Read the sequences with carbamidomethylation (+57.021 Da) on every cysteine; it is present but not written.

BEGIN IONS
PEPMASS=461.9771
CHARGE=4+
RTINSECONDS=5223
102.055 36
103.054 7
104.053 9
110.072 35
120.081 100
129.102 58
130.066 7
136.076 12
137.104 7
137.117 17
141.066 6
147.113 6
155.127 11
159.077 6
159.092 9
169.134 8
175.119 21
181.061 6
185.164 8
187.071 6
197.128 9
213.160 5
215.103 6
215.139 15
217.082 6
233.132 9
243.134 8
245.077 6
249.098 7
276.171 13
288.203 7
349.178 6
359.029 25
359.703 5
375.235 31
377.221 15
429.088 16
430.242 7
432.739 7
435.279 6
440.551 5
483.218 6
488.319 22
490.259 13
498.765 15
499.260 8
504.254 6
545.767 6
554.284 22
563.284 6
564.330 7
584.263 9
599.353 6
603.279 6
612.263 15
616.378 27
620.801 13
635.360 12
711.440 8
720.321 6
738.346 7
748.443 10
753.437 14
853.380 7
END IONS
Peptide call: FKVDN(deam)DENEHQLSLR - 90%; else FKVDNDENEHQLSLR via the M+1 peak - 5%
Mods: deamidation on N5; Molecular formula: C78H121N23O29; Error: +5.0 ppm; Explained intensity: 51%; Bonds covered: 11 of 14; Observed mass: 1843.879 Da; Residues whose order the peaks leave open: F1-K2, N8-E9, L12-S13
Assignments (best match): 102.06 immonium E, 110.07 immonium H, 120.08 immonium F, 175.12 y(1), 215.10 internal VD, 217.08 internal DE-CO, 245.08 internal DE, 276.17 b(2), 288.20 y(2), 375.24 b(3), 377.22 y(6)++, 432.74 y(7)-H2O++, 488.32 y(4), 490.26 b(4), 498.77 y(8)++, 554.28 y(9)-H2O++, 563.28 y(9)++, 599.35 y(5)-NH3, 616.38 y(5), 620.80 y(10)++, 720.32 b(6), 753.44 y(6)

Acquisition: Sample species: Homo sapiens. Sample conditions: material: formalin-fixed paraffin-embedded tumor tissue; clinical group: diffuse large B-cell lymphoma; mixed: patient tumor and super-SILAC cell line standard; extract: tryptic peptides, strong anion exchange fractionation. Peptide fragmentation: HCD.